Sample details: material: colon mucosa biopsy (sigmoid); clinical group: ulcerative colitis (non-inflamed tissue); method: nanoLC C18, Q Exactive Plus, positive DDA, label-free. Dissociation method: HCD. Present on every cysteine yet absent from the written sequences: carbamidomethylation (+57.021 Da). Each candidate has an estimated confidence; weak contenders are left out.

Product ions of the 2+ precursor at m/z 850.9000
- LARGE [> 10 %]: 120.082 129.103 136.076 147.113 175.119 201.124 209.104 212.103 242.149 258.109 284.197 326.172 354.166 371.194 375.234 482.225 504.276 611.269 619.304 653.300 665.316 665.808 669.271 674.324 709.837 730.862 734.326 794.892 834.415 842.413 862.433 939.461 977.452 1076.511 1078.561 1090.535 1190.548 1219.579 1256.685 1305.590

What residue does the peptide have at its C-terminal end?
Arginine (R)

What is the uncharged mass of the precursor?
1699.785 Da, calculated as (m/z − 1.00728) × 2.

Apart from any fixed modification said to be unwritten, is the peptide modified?
Yes. Modification list: cyclisation to pyroglutamate on the N-terminus.

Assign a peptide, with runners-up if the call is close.
#1 [Gln->pyro-Glu]-QEIQELDKDDESLR 0.99

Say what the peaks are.
  175.119 y1
  375.234 y3
  504.276 y4
  619.304 y5
  734.326 y6
  862.433 y7
  977.452 y8
  1090.535 y9
  1219.579 y10
  674.324 y11(2+)
  730.862 y12(2+)
  354.166 b3
  482.225 b4
  611.269 b5
  665.316 y11-H2O(2+)
  665.808 y11-NH3(2+)
  326.172 a3
  201.124 internal SL
  242.149 internal IQ
  258.109 internal QE
  371.194 internal EIQ